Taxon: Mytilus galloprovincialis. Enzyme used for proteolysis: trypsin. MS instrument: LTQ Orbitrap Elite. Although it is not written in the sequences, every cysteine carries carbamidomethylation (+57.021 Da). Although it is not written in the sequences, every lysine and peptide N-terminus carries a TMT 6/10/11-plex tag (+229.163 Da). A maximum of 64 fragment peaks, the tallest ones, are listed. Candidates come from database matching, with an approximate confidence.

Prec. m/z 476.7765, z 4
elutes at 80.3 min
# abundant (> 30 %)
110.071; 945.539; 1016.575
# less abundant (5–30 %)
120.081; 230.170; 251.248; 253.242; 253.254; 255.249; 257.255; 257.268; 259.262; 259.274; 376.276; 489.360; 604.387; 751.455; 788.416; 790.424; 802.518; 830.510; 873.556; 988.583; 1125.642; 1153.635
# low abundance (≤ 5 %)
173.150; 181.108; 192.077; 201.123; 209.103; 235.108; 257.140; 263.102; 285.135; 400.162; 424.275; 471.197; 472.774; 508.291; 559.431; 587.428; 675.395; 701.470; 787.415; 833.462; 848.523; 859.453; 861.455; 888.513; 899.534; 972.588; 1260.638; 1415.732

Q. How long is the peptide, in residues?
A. The peptide has 10 residues.

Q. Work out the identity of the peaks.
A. 376.276 is y(1) +K; 489.360 is y(2) +I; 604.387 is y(3) +D; 751.455 is y(4) +F; 888.513 is y(5) +H; 587.428 is b(1) +K; 701.470 is b(2) +N; 830.510 is b(3) +E; 945.539 is b(4) +N[Deamidated]; 1016.575 is b(5) +A; 1153.635 is b(6) +H; 1415.732 is b(8) +FD; 559.431 is a(1); 802.518 is a(3); 988.583 is a(5); 1125.642 is a(6); 181.108 is int. AH-CO; 209.103 is int. AH; 235.108 is int. FD-CO; 257.140 is int. HF-CO; 263.102 is int. FD; 285.135 is int. HF; 400.162 is int. HFD; 471.197 is int. N[Deamidated]AHF; 110.071 is imm H; 120.081 is imm F; 230.170 is tag ion

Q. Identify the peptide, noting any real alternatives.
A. KNEN[Deamidated]AHFDIK
Probability: 98%

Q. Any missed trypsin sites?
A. Count: 1. Location: after K1.

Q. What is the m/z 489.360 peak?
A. Peak at m/z 489.360, assigned y(2): the last 2 residues (IK), charge 1+.